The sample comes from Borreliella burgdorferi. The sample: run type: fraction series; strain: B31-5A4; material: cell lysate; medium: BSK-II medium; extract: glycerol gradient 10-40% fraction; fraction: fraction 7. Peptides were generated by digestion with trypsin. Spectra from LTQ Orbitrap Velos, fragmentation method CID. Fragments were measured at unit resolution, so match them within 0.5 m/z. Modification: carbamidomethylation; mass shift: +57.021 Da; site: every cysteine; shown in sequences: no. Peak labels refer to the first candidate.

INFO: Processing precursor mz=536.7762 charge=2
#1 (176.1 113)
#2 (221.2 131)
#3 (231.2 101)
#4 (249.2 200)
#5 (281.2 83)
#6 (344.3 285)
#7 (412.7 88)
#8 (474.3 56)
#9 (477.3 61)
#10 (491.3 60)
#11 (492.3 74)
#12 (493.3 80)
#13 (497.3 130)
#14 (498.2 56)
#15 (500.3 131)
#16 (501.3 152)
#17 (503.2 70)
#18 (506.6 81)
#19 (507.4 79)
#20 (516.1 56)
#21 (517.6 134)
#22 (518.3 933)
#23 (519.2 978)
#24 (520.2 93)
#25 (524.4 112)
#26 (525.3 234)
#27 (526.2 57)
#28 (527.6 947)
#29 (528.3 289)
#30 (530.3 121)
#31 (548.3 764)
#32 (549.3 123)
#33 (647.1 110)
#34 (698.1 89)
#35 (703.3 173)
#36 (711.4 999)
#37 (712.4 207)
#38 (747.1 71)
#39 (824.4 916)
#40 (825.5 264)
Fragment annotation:
548.3	y4
711.4	y5
824.4	y6
412.7	y6(2+)
249.2	b2
525.3	b4
530.3	y4-18
231.2	b2-18
344.3	b3-18
221.2	a2
497.3	a4
527.6	prec-18(2+)
526.2	b4 iso1
549.3	y4 iso1
712.4	y5 iso1
825.5	y6 iso1
Top hit: FTIYPFER
How sure: 90%
Calculated mass: 1071.5389 Da
Intensity explained: 57%
Backbone bonds with an ion: 3 of 7
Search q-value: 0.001
Organism: Borreliella burgdorferi